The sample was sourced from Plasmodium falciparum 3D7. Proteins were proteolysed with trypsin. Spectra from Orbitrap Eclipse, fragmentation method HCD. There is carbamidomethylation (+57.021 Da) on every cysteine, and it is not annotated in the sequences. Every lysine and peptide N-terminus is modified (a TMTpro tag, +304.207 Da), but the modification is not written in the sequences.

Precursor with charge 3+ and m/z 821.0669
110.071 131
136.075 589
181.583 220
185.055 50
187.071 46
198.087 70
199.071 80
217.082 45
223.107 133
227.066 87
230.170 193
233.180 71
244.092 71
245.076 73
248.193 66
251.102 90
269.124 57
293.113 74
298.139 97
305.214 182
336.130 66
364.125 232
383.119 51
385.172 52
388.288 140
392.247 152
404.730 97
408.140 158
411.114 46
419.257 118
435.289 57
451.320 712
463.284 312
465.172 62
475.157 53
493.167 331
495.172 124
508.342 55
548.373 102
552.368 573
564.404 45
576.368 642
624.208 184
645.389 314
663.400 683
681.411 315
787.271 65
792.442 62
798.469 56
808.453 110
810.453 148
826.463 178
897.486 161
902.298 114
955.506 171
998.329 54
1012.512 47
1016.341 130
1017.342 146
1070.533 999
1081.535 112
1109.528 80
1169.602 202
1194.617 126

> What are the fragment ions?
451.320 is y1 +K, 552.368 is y2 +T, 681.411 is y3 +E, 810.453 is y4 +E, 897.486 is y5 +S, 1012.512 is y6 +D, 392.247 is b1 +S, 463.284 is b2 +A, 576.368 is b3 +I, 663.400 is b4 +S, 826.463 is b5 +Y, 955.506 is b6 +E, 1070.533 is b7 +D, 1169.602 is b8 +V, 792.442 is y4-18, 1081.535 is y7-98, 1194.617 is y8-98, 645.389 is b4-18, 808.453 is b5-18, 435.289 is a2, 548.373 is a3, 798.469 is a5, 199.071 is SE-18 internal, 217.082 is SE internal, 223.107 is SY-28 internal, 227.066 is ED-18 internal, 245.076 is ED internal, 251.102 is SY internal, 293.113 is YE internal, 408.140 is YED internal, 495.172 is SYED internal, 136.075 is Imm-Y, 305.214 is cleaved tag

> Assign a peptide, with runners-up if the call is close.
1. SAISYEDVLS[Phospho]DSEETK (confidence 0.99)

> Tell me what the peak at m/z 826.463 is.
The signal at m/z 826.463 is annotated b5: the first 5 residues (SAISY), charge 1+.

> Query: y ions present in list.
y1, y2, y3, y4, y5 and y6.

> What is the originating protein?
Uncharacterized protein (PF3D7_1315500, Q8IEF9), residues 84 to 99.